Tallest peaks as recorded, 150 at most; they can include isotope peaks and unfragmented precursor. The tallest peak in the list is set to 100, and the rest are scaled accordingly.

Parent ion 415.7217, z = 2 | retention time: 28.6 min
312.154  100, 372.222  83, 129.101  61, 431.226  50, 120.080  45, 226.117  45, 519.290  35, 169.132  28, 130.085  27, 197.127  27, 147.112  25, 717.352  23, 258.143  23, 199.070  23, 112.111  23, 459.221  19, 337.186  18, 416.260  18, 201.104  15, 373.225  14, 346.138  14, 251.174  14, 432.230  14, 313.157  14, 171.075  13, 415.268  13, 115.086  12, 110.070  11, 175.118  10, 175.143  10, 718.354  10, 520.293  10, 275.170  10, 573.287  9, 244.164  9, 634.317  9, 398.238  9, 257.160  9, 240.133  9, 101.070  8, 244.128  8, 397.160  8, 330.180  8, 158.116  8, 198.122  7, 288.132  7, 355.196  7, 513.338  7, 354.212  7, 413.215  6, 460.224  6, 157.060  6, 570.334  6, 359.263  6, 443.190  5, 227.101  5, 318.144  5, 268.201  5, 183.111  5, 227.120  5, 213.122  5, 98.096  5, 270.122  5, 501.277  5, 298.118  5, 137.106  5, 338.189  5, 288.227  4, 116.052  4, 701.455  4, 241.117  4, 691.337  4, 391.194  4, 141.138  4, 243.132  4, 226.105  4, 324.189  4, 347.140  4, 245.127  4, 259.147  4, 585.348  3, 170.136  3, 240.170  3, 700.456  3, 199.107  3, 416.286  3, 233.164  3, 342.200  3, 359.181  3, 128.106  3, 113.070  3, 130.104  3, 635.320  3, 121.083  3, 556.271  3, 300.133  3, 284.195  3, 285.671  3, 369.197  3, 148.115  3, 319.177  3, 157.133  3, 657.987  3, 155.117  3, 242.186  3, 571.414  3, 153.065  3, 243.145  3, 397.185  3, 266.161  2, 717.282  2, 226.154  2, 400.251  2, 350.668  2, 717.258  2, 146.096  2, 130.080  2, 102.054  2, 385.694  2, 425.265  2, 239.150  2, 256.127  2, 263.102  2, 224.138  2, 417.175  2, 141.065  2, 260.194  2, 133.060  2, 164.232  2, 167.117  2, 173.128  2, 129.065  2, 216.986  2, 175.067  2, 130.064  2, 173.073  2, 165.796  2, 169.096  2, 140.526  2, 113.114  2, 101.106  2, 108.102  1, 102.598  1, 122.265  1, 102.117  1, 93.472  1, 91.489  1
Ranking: {"[Delta:H(2)C(2)]-LGDFPQK": "fairly high"}
Share of listed intensity explained: 58%; Cleavages seen: 6 of 6; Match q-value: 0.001; Source protein: Homogentisate 1,2-dioxygenase (Fjoh_0728, A5FM05); Protein positions: 7-13; Organism: Flavobacterium johnsoniae
Fragment assignments: 101.07 [immonium Q]; 101.11 [immonium K]; 112.11 [a1]; 113.11 [a1 M+1]; 120.08 [immonium F]; 121.08 [immonium F M+1]; 129.10 [y1-H2O]; 130.09 [y1-NH3]; 147.11 [y1]; 148.12 [y1 M+1]; 169.13 [a2]; 170.14 [a2 M+1]; 197.13 [b2]; 198.12 [int. PQ-CO]; 226.12 [int. PQ]; 227.12 [int. PQ M+1]; 245.13 [int. FP]; 257.16 [y2-H2O]; 258.14 [y2-NH3]; 259.15 [y2-NH3 M+1]; 263.10 [int. DF]; 275.17 [y2]; 312.15 [b3]; 313.16 [b3 M+1]; 354.21 [y3-H2O]; 355.20 [y3-NH3]; 372.22 [y3]; 373.23 [y3 M+1]; 417.18 [int. GDFP]; 431.23 [a4]; 432.23 [a4 M+1]; 459.22 [b4]; 460.22 [b4 M+1]; 501.28 [y4-H2O]; 519.29 [y4]; 520.29 [y4 M+1]; 556.27 [b5]; 634.32 [y5]; 635.32 [y5 M+1]; 691.34 [y6]

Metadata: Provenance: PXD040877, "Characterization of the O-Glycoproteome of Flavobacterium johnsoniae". The sample was prepared from Flavobacterium johnsoniae UW101. Recorded for this sample: strain: UW101; material: soluble fraction; extract: SDS-PAGE gel bands, trypsin digest. The digestion used trypsin. Data acquired on Orbitrap Fusion Lumos.